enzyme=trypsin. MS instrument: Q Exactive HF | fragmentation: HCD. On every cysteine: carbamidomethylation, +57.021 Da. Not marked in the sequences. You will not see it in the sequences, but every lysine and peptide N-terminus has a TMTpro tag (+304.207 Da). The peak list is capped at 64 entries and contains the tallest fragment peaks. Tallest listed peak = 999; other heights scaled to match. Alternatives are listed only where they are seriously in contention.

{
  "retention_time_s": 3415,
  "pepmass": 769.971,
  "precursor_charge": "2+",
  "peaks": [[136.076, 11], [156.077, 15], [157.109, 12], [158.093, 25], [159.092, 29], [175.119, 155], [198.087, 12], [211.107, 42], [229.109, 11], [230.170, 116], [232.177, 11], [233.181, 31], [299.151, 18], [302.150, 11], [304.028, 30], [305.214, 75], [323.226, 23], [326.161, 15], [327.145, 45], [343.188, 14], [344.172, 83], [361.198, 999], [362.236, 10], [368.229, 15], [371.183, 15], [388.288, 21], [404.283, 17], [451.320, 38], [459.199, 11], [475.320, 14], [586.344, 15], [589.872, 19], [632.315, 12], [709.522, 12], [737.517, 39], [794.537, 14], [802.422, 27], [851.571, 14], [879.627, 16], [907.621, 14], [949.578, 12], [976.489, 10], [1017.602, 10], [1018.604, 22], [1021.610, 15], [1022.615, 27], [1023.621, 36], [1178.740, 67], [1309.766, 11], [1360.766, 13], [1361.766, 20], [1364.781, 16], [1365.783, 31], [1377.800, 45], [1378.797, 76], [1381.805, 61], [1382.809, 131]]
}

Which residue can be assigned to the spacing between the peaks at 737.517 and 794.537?
The gap amounts to 57.020; the matching residue is glycine (G) at residue mass 57.021.

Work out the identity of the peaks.
175.119 is y1 +R | 361.198 is y2 +W | 632.315 is y5 +VGD | 802.422 is y7 +GI | 737.517 is b1 +K | 794.537 is b2 +G | 907.621 is b3 +I | 1178.740 is b6 +VGD | 589.872 is b6++ | 157.109 is y1-H2O | 158.093 is y1-NH3 | 343.188 is y2-H2O | 344.172 is y2-NH3 | 459.199 is y3-NH3 | 709.522 is a1 | 879.627 is a3 | 159.092 is Imm-W | 305.214 is tag ion

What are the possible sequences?
KGIVGDWR [99%]

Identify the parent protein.
Sulfotransferase 1E1 (Sult1e1, P52844), residues 258 to 265 (not unique: other genes encoding it, 1).

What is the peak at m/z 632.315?
Ion y5 is the peak at m/z 632.315: the last 5 residues (VGDWR), charge 1+.